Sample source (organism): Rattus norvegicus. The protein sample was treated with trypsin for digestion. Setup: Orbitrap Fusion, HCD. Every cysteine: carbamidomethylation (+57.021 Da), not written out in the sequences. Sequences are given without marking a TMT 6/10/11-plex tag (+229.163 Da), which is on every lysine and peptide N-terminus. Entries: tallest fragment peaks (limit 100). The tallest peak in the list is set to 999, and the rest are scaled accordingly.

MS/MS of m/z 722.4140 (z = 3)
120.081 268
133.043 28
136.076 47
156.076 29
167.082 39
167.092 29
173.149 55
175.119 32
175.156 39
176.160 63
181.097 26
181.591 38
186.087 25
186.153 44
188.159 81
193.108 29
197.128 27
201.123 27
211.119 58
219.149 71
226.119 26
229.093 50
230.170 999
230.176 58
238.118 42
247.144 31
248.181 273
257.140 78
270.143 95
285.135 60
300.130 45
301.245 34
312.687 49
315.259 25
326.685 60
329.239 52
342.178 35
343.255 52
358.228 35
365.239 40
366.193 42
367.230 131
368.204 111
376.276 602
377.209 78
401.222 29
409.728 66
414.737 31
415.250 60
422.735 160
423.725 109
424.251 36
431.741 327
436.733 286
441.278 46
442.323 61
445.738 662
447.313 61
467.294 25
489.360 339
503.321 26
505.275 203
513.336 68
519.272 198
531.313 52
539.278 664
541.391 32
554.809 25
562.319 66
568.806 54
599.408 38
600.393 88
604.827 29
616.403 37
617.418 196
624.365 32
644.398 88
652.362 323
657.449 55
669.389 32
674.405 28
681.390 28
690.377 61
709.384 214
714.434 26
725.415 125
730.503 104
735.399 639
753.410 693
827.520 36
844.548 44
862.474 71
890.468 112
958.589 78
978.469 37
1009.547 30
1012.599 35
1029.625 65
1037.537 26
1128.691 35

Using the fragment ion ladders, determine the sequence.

At charge 3+, a precursor m/z of 722.4140 gives a neutral mass of 2164.220 Da.

The y series is read from the C-terminus and starts from water plus a proton (19.018):
y1 376.276: +357.258 = K(+229.16)
y2 489.360: +113.084 = L/I
y3 617.418: +128.058 = Q
y4 730.503: +113.085 = L/I
y5 844.548: +114.045 = N
y6 958.589: +114.041 = N
y7 1029.625: +71.036 = A
y8 1128.691: +99.066 = V
MH+ minus the last y ion: 1036.54 = a stretch that the mass alone does not identify

Series: b; read from: N-terminus; start: a proton (1.007):
b1 367.230: +366.223 = H with the terminal +229.16
b2 424.251: +57.021 = G
b3 539.278: +115.027 = D
b4 652.362: +113.084 = L/I
b5 753.410: +101.048 = T
b6 890.468: +137.058 = H
b7 1037.537: +147.069 = F

Matched peptide: HGDLTHFVANNLQLK. Calculated mass: 2164.216 Da. The mass differences alone cannot distinguish L from I.

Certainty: 99%
Ion assignments:
imm F 120.081
int(AN) 186.087
int(FV-CO) 219.149
int(NN) 229.093
cleaved tag 230.170
int(FV) 247.144
int(HF-CO) 257.140
b3 2+ 270.143
int(HF) 285.135
int(ANN) 300.130
b4 2+ 326.685
int(NNL) 342.178
b1 367.230
b5-H2O 2+ 368.204
y1 376.276
b5 2+ 377.209
b2 424.251
b6-H2O 2+ 436.733
b6 2+ 445.738
y2 489.360
b7 2+ 519.272
b3 539.278
b8 2+ 568.806
y3-H2O 599.408
y3-NH3 600.393
y3 617.418
a4 624.365
b4 652.362
a5 725.415
y4 730.503
b5-H2O 735.399
b5 753.410
y5-NH3 827.520
y5 844.548
a6 862.474
b6 890.468
y6 958.589
a7 1009.547
y7-NH3 1012.599
y7 1029.625
b7 1037.537
y8 1128.691